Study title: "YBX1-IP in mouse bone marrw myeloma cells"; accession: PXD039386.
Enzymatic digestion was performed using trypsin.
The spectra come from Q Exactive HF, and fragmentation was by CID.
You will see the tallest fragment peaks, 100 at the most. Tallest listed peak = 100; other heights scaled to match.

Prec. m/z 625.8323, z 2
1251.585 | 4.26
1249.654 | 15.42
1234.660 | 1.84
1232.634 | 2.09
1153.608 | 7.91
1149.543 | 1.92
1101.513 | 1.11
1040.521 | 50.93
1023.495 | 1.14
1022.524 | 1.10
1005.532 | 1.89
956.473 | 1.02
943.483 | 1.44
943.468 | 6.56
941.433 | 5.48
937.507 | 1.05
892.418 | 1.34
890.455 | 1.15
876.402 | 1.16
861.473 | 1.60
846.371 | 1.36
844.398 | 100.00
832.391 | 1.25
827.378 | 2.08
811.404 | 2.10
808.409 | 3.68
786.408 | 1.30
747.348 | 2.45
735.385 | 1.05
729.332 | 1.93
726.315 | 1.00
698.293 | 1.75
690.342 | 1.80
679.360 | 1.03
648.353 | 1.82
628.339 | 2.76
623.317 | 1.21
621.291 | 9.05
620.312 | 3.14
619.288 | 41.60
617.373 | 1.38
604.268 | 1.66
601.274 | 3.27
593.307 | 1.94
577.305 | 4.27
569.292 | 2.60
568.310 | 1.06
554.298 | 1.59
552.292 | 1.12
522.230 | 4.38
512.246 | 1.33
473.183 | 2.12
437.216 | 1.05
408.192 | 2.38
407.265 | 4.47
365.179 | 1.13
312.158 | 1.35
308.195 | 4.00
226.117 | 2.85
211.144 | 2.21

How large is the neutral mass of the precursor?
Neutral mass: 1249.650 Da; formula: (m/z − 1.00728) × 2.

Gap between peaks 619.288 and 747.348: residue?
The interval measures 128.060 and matches glutamine (Q), residue mass 128.059.

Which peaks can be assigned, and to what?
844.398	y7
1040.521	y9
619.288	y5
1153.608	y10
943.468	y8
407.265	b4
522.230	y4
577.305	y10²⁺
308.195	b3
601.274	y5-H2O
226.117	internal-PQ
747.348	y6
408.192	y3
211.144	b2
473.183	internal-PNTC[+57.0215]
827.378	y7-NH3
729.332	y6-H2O
698.293	internal-PQPNTC[+57.0215]
512.246	y9-NH3²⁺
1023.495	y9-NH3
437.216	internal-PQPN

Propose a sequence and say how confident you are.
PLPVPQPNTC[+57.0215]K - 0.99

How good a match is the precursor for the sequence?
By calculation the m/z is 625.8317, which means an error of +0.9 ppm.

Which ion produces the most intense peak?
The annotation at m/z 844.398 is y7, which stands for the last 7 residues (PQPNTCK), charge 1+.

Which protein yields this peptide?
Fibulin-2 (Fbln2, P37889), residues 664 to 674.

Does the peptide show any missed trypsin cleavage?
Missed cleavages: none.